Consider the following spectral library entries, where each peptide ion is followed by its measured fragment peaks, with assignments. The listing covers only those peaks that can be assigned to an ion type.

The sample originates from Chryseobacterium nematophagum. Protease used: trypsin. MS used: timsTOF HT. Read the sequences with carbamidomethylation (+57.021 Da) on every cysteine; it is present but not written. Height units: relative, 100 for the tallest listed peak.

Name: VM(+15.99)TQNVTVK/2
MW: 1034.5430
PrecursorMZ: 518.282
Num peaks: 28
246.177 2 y2
344.156 8 internal-TQN
347.228 7 y3
428.286 3 y4-H2O
443.226 7 internal-TQNV
446.300 3 y4
491.193 3 internal-M(+15.99)TQN
509.275 4 precursor-H2O++
526.262 9 b5-CH4SO
560.342 20 y5
572.254 2 b5-H2O
573.230 3 b5-NH3
590.261 7 b5
625.330 6 b6-CH4SO
670.390 3 y6-H2O
671.378 3 y6-NH3
672.299 3 b6-NH3
688.403 16 y6
689.334 3 b6
726.379 5 b7-CH4SO
771.439 8 y7-H2O
772.366 6 b7-H2O
772.421 3 y7-NH3
789.446 100 y7
790.368 2 b7
872.484 11 y8-CH4SO
918.469 13 y8-H2O
936.484 26 y8
Confidence in the match: very strong, 99%

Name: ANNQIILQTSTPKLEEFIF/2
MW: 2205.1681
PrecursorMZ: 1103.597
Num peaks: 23
428.190 25 b4
468.281 11 internal-PKLE
513.278 15 a5
541.272 43 b5
637.328 49 b6-NH3
654.362 86 b6
744.398 24 internal-PKLEEF
750.401 14 b7-NH3
878.488 10 b8-NH3
895.513 31 b8
979.516 11 b9-NH3
996.551 19 b9
1011.052 21 y17++
1022.567 43 y8
1083.589 11 b10
1166.616 30 b11-H2O
1184.628 18 b11
1311.677 17 y11
1439.745 12 y12
1911.006 52 b17-NH3
1928.023 100 b17
2023.090 50 b18-H2O
2041.089 75 b18
Confidence in the match: very strong, 99%

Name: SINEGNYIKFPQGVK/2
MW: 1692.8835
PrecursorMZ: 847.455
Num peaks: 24
528.315 9 y5
587.283 1 a6
615.273 1 b6
625.857 1 y11++
675.388 10 y6
681.368 1 y12-H2O++
724.873 1 b13++
738.387 1 y13-H2O++
738.881 2 y13-NH3++
760.332 4 b7-H2O
774.394 2 b14++
778.337 3 b7
803.473 7 y7
838.452 1 precursor-H2O++
873.401 1 b8-H2O
874.409 1 b8-NH3
891.417 2 b8
916.553 6 y8
1079.628 1 y9
1166.588 1 b10
1250.694 2 y11
1379.728 4 y12
1493.789 10 y13
1693.897 100 precursor
Confidence in the match: very strong, 99%